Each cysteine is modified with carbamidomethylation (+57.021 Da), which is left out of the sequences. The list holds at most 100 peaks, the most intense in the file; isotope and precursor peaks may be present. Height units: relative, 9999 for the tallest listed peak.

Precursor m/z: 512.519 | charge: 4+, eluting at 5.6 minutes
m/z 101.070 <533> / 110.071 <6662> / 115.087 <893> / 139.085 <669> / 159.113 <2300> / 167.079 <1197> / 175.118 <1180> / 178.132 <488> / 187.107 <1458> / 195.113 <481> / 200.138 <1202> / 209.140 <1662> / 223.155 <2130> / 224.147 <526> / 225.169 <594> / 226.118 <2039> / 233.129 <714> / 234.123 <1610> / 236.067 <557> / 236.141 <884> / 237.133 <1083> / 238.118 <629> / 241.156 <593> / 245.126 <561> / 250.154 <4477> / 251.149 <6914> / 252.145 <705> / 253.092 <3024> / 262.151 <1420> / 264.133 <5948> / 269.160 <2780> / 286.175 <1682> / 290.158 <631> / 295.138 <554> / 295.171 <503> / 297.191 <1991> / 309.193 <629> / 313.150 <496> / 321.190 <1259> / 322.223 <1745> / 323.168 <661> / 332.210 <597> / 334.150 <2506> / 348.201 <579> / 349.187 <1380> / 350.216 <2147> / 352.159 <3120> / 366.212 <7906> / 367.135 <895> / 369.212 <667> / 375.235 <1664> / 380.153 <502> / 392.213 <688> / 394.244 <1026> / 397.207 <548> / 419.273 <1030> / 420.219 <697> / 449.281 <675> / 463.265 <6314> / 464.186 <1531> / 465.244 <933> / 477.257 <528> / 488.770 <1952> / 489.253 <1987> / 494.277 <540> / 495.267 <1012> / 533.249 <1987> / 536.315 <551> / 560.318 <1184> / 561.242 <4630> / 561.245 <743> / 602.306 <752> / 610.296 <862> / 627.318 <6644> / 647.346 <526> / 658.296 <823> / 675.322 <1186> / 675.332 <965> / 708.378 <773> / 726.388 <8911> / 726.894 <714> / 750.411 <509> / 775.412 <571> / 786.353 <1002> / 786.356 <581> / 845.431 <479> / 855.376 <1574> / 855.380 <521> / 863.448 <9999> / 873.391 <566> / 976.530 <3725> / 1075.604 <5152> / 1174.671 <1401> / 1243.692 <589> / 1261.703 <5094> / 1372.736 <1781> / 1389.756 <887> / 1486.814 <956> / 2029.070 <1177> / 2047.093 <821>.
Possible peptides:
1. KAS[Phospho]PPPQSVVLHVDHLSR, 99%
Chemical formula: C87H144N27O28P
Monoisotopic mass: 2046.0412 Da
Bonds covered: 15 of 17
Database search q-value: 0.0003
Precursor neutral mass: 2046.047 Da
Stretches of unproven order: K1-A2, D14-H15
Matched peaks:
ion	m/z
y7	863.448
y6	726.388
b4-98	366.212
internal LH	251.149
Imm-H	110.071
y5	627.318
b5-98	463.265
y9	1075.604
y11	1261.703
y8	976.530
internal HVD	352.159
internal DH	253.092
b3-98	269.160
internal SV-28	159.113
internal VLH	350.216
internal LH-28	223.155
internal PQ	226.118
a5	533.249
y8^2	488.770
y12-17	1372.736
internal SVV	286.175
y3	375.235
internal HV-28	209.140
b8-18	855.376
b4	464.186
internal SV	187.107
y2	262.151
y10	1174.671
b2	200.138
b6-98	560.318
y1	175.118
internal HV	237.133
y4-17	495.267
b7	786.353
y13	1486.814
internal LHVD	465.244
b3	367.135
y12	1389.756
y5-17	610.296
b6	658.296
y6-18	708.378
b5	561.245
internal PPQ	323.168
y11-18	1243.692
b8-98	775.412
b8	873.391
y2-17	245.126
internal PQS-18	295.138
y4-18	494.277
Imm-Q	101.070
internal PQS	313.150
internal PP	195.113
y7-18	845.431

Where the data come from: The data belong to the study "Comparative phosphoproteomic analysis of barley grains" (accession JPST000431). Sample conditions: organism: Hordeum vulgare; material: seed embryo; extract: phosphopeptide enrichment (HAMMOC). The digestion used trypsin. MS instrument: TripleTOF 5600.